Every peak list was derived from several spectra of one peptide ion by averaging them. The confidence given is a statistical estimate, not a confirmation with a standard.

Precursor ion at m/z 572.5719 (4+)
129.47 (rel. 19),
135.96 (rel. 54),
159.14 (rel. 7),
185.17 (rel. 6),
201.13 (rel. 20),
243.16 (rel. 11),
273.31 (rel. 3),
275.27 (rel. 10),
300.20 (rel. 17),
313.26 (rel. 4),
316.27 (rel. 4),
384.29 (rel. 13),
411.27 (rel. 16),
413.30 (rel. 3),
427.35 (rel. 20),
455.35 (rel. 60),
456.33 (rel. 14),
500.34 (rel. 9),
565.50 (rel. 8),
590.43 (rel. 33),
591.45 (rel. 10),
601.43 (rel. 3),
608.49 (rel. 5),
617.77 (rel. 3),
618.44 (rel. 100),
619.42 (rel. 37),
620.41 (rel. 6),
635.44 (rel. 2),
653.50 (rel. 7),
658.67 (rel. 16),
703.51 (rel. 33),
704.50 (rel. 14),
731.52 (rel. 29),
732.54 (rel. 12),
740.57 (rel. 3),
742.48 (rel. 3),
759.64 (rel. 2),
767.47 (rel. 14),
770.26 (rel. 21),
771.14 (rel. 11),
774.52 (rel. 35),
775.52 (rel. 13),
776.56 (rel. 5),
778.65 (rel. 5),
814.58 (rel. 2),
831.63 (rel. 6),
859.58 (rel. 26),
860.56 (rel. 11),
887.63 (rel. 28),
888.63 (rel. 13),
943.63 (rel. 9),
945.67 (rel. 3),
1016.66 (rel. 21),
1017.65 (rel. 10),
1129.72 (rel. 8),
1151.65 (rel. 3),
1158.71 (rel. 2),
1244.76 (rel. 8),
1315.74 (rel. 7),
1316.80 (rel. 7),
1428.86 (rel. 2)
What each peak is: y2 at 275.27, y6 at 703.51, y7 at 774.52, y8 at 887.63, y9 at 1016.66, y10 at 1129.72, y10(2+) at 565.50, y11 at 1244.76, y12 at 1315.74, y12(2+) at 658.67, y13 at 1428.86, b3 at 384.29, b4 at 455.35, b5 at 618.44, b6 at 731.52, b7 at 859.58, b10 at 1158.71, y14-H2O(2+) at 770.26, y17-H2O(2+) at 943.63, b5-NH3 at 601.43, a4 at 427.35, a5 at 590.43, a7 at 831.63, b4 isotope at 456.33, b5 isotope at 619.42, y6 isotope at 704.50, b6 isotope at 732.54, y7 isotope at 775.52, b7 isotope at 860.56, y8 isotope at 888.63, y9 isotope at 1017.65, y12 isotope at 1316.80
Top candidate: RVQAYIQLADLELAEADIKK, confident, 99%
PTMs: none
Formula: C102H171N27O32
Backbone bonds with an ion: 13 of 19
Order not fixed by the main ion series: R1-Q3, E15-I18

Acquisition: The sample was sourced from Zea mays. Fragmentation used: HCD. Fragments were measured at unit resolution, so match them within 0.5 m/z.